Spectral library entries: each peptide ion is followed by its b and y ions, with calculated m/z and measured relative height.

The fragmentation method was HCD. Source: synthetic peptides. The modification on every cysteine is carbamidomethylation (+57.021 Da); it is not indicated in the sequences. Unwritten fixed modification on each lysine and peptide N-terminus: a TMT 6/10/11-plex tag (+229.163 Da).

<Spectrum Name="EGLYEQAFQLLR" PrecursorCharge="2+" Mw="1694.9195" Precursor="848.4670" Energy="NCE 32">
<mz>1167.616 1337.721 359.213 175.119 1020.520 529.318 875.510 821.424 692.382 949.483 1004.552 1295.647 416.234 1521.815 1408.731 747.451 676.414 1280.700 288.203 401.287</mz>
<I>1000 840 770 700 670 650 510 500 450 420 410 390 340 340 250 200 170 160 140 120</I>
<label>"y9" "y11" "b1" "y1" "b7" "b3" "y7" "b5" "b4" "b6" "y8" "b9" "b2" "b11" "b10" "y6" "y5" "y10" "y2" "y3"</label>
</Spectrum>

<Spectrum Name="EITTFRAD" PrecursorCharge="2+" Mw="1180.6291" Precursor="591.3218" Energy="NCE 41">
<mz>359.213 674.392 489.285 573.345 472.297 823.431 821.461 710.347 205.082 134.045 609.299 361.183 508.251 524.803</mz>
<I>1000 830 790 660 520 400 260 250 230 150 130 120 120 120</I>
<label>"b1" "b4" "b6²⁺" "b3" "b2" "y7" "b5" "y6" "y2" "y1" "y5" "y3" "y4" "b7²⁺"</label>
</Spectrum>

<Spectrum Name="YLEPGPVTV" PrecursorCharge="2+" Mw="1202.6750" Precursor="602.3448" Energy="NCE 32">
<mz>635.360 789.434 219.134 985.556 506.318 569.329 393.234 118.086 732.413 415.255 886.487</mz>
<I>1000 860 580 280 190 130 80 70 60 50 20</I>
<label>"b3" "b5" "y2" "b7" "b2" "y6" "b1" "y1" "b4" "y4" "b6"</label>
</Spectrum>